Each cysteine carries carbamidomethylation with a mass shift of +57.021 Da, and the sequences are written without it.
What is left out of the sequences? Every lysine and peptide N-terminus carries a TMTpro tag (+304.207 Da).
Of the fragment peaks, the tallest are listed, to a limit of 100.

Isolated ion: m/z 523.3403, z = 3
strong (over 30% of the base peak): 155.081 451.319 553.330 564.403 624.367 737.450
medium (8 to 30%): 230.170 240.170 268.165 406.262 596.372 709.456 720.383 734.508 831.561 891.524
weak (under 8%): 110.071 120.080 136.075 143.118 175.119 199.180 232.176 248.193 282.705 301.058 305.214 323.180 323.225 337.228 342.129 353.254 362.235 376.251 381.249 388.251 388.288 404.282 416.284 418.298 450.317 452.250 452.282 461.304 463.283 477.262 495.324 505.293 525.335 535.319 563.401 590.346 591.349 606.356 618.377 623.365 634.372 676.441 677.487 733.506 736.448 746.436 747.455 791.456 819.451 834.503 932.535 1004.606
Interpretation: TFALPGIIK
How sure: 0.99
Close rivals: none in contention
Theoretical neutral mass: 1566.9994 Da
Mass error: -0.2 ppm
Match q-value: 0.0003
Source protein: F-BAR domain only protein 2 (Fcho2, Q3UQN2)
Measured neutral mass: 1566.999 Da
Order not fixed by the main ion series: none
Peak annotations: immonium F at 120.08; int(PG) at 155.08; int(LPG) at 268.17; y2(2+) at 282.71; tag ion at 305.21; int(LPGI) at 381.25; b1 at 406.26; y5(2+) at 416.28; y1 at 451.32; a2 at 525.34; b2-18 at 535.32; b2 at 553.33; y2 at 564.40; a3 at 596.37; b3-18 at 606.36; b3 at 624.37; y3 at 677.49; a4 at 709.46; y4 at 734.51; b4 at 737.45; y5 at 831.56; b5 at 834.50; b6 at 891.52; b7 at 1004.61

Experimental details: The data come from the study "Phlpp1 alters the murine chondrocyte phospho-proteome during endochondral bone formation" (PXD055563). The sample was sourced from Mus musculus. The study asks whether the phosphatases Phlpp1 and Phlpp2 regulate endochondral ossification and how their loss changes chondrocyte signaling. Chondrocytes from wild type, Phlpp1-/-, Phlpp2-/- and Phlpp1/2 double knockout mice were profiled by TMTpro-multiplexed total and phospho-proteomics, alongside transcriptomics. Experimental condition: material: chondrocytes; extract: total protein (unenriched); fraction: 01. The enzyme used for digestion was trypsin. The data come from Orbitrap Fusion Lumos.